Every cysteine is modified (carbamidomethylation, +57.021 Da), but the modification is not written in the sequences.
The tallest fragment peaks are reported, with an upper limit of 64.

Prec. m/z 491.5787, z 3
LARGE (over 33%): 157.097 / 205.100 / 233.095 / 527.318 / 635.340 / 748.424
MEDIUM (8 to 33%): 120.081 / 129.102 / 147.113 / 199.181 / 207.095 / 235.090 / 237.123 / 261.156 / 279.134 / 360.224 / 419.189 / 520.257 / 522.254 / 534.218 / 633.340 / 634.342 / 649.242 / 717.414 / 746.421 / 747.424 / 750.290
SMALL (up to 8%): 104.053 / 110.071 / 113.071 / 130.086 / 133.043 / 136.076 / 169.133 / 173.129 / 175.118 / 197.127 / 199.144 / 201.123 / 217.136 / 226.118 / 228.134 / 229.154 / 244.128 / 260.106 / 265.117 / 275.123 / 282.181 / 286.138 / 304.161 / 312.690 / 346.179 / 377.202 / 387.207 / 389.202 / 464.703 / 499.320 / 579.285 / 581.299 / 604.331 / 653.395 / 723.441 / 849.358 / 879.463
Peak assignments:
mz,ion
304.16,y2 +RE
419.19,y3 +D
534.22,y4 +D
649.24,y5 +D
750.29,y6 +T
849.36,y7 +V
527.32,b5
312.69,b6²⁺ +P
723.44,b7 +V
464.70,y8-H2O²⁺
499.32,a5
Likeliest peptide: KLDGLPVTDDDRE 0.98
Intensity explained: 17%
Bonds covered: 7 of 12
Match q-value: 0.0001

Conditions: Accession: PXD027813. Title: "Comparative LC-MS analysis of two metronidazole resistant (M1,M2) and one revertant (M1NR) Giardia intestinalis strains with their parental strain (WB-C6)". The sample is from Giardia lamblia ATCC 50803. Conditions of this sample: material: trophozoite cells; medium: TYI-S-33; strain: WB-C6; genotype: parental, metronidazole sensitive. Peptides were generated by digestion with trypsin. Data were collected with HCD fragmentation on Q Exactive Plus.